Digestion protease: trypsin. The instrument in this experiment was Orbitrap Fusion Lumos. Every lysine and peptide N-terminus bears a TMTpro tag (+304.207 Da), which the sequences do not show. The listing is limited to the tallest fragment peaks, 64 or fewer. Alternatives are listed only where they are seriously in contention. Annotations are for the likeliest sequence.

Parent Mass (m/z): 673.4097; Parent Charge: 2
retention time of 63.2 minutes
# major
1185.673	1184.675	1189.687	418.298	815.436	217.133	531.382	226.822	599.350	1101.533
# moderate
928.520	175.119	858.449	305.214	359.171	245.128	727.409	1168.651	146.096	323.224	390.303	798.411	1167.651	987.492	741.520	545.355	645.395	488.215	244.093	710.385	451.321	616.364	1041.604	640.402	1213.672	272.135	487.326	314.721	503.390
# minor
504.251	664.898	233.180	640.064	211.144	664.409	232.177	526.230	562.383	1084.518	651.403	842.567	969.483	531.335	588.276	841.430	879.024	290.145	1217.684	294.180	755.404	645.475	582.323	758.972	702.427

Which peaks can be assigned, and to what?
| m/z | ion |
|---|---|
| 175.119 | y(1) +R |
| 504.251 | y(4) +SQN |
| 815.436 | y(7) +PIT |
| 928.520 | y(8) +I |
| 418.298 | b(1) +L |
| 531.382 | b(2) +I |
| 741.520 | b(4) +PI |
| 842.567 | b(5) +T |
| 272.135 | y(2)-NH3 |
| 588.276 | y(5)-NH3 |
| 798.411 | y(7)-NH3 |
| 390.303 | a(1) |
| 503.390 | a(2) |
| 664.409 | prec-H2O++ |
| 664.898 | prec-NH3++ |
| 305.214 | whole tag |

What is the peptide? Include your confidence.
1) LIPITSQNR - fairly high